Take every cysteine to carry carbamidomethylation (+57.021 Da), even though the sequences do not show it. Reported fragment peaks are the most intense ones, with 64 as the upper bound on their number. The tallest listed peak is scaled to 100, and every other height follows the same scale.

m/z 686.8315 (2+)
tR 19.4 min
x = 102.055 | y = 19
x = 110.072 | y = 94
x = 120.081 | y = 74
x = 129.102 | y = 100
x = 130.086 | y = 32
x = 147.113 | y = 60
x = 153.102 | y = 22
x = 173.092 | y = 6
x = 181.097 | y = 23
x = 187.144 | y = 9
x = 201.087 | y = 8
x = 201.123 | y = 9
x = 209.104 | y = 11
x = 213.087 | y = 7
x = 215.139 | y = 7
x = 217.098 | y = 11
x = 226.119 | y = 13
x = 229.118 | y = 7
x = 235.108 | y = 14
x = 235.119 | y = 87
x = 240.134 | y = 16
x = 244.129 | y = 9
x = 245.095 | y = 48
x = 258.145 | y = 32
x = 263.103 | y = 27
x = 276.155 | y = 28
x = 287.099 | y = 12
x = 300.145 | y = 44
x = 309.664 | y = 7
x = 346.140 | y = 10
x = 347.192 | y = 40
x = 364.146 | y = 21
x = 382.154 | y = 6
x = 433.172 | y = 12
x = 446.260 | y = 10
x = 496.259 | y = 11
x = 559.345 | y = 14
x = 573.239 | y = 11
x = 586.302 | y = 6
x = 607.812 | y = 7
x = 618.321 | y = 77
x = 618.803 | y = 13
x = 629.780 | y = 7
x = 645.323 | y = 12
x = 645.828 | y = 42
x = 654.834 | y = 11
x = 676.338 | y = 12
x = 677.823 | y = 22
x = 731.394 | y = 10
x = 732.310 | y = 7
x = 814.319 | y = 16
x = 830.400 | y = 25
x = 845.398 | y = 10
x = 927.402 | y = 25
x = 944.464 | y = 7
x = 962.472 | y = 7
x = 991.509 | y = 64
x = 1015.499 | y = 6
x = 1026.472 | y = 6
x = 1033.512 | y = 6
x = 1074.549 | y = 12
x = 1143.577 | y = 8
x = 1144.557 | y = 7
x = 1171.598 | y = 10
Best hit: HPM(+15.99)PYGDLVAQ(+0.98)K - high
Mods: oxidation on M3 and deamidation on Q11; Theoretical neutral mass: 1371.6493 Da; Precursor mass error: -0.6 ppm; Bond coverage: 8 of 11; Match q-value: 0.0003; Protein's organism: Coprothermobacter proteolyticus; Measured neutral mass: 1371.648 Da; Order not fixed by the main ion series: H1-P2, P4-Y5, G6-D7
Fragment assignments: 110.072: imm. H, 129.102: y1-H2O, 130.086: y1-NH3, 147.113: y1, 235.119: b2, 258.145: y2-H2O, 276.155: y2, 347.192: y3, 364.146: b3-H2O, 382.154: b3, 433.172: int(PYGD), 446.260: y4, 496.259: y9 2+, 559.345: y5, 645.323: int(PYGDLV), 654.834: precursor-CH4SO 2+, 677.823: precursor-H2O 2+, 731.394: y7, 814.319: b7, 927.402: b8, 962.472: b9-CH4SO, 991.509: y9, 1026.472: b9, 1033.512: b10-CH4SO, 1074.549: y10-CH4SO, 1171.598: y11-CH4SO

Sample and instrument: Conditions of this sample: organism: SEM1b microbial consortium (Ruminiclostridium thermocellum, Coprothermobacter proteolyticus, Methanothermobacter thermautotrophicus and others); material: cells from culture; medium: spruce cellulose medium; time: 23 h. For digestion, trypsin was used. Instrument = Q Exactive; fragmentation = HCD.